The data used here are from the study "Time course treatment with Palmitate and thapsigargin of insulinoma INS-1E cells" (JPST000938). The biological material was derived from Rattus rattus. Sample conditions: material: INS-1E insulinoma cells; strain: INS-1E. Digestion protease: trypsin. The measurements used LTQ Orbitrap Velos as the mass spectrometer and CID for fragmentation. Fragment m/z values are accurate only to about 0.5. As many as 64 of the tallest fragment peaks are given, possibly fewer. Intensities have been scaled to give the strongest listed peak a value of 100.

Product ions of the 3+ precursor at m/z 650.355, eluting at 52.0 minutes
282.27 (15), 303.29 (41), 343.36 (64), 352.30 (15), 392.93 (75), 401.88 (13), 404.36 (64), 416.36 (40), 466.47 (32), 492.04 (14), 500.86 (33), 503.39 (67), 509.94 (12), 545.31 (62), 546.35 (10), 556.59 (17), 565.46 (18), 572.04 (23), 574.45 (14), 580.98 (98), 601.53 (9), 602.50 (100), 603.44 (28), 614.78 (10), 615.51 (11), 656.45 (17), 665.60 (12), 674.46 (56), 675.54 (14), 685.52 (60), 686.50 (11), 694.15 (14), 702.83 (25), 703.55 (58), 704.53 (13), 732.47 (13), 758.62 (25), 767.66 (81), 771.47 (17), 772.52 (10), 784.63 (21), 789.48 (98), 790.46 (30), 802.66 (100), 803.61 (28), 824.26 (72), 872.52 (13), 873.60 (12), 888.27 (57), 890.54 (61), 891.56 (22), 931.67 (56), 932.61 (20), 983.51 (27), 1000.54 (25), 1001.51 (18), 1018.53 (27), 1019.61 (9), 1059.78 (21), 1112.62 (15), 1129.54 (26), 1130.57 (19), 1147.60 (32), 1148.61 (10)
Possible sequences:
  (itraq8)-VVVTVEQTDEELQR [confident, 99%]
Mods: an iTRAQ 8-plex tag on the N-terminus
Elemental formula: C76[13C]7H141N22[15N]O30
Matched intensity: 79%
Bond coverage: 13 of 13
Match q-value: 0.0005
Protein match: Serine palmitoyltransferase 1 (Sptlc1, D4A2H2)
Location: 446-459
Stretches of unproven order: none
What each peak is: y2 at 303.29; b1 at 404.36; y3 at 416.36; b2 at 503.39; y8²⁺ at 509.94; y4 at 545.31; y4+i at 546.35; y9-H2O²⁺ at 565.46; b8-H2O²⁺ at 572.04; y9²⁺ or a3 at 574.45; b8²⁺ at 580.98; b3 at 602.50; b3+i at 603.44; y5-H2O at 656.45; y11-H2O²⁺ at 665.60; y5 at 674.46; y5+i at 675.54; b4-H2O at 685.52; b4-H2O+i at 686.50; b10-H2O²⁺ at 694.15; b4 at 703.55; b4+i at 704.53; b11-H2O²⁺ at 758.62; b11²⁺ at 767.66; y6-H2O at 771.47; y6-H2O+i at 772.52; b5-H2O at 784.63; y6 at 789.48; y6+i at 790.46; b5 at 802.66; b5+i at 803.61; b12²⁺ at 824.26; y7-H2O at 872.52; b13²⁺ at 888.27; y7 at 890.54; y7+i at 891.56; b6 at 931.67; b6+i at 932.61; y8-H2O at 1000.54; y8-H2O+i at 1001.51; y8 at 1018.53; y8+i at 1019.61; b7 at 1059.78; y9 at 1147.60; y9+i at 1148.61